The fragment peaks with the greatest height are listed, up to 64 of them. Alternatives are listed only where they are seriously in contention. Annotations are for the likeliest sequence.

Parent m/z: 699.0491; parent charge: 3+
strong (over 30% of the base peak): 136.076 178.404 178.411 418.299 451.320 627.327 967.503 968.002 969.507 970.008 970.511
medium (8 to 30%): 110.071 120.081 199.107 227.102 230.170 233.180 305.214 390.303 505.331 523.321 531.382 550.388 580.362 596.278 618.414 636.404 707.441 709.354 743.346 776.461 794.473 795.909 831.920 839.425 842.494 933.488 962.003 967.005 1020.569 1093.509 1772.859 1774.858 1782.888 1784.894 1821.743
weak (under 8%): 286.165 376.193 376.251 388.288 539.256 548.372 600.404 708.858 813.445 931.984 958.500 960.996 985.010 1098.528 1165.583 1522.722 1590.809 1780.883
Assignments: 136.08 [imm Y]; 305.21 [cleaved tag]; 390.30 [a1]; 418.30 [b1]; 451.32 [y1]; 505.33 [b2]; 580.36 [y2]; 795.91 [y10²⁺]; 839.43 [y11²⁺]; 842.49 [y4]; 1165.58 [y6]; 1590.81 [y10]
Proposed sequence: [TMTpro]-ISPQTVWDYVEK[TMTpro] and a sodium ion in place of a proton (+21.982 Da), position not fixed by the fragments
Confidence: 0.90

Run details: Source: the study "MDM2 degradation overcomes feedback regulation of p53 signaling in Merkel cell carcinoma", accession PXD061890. Origin (species): Homo sapiens. Enzymatic digestion was performed using trypsin. MS instrument: Orbitrap Fusion Lumos | fragmentation: HCD.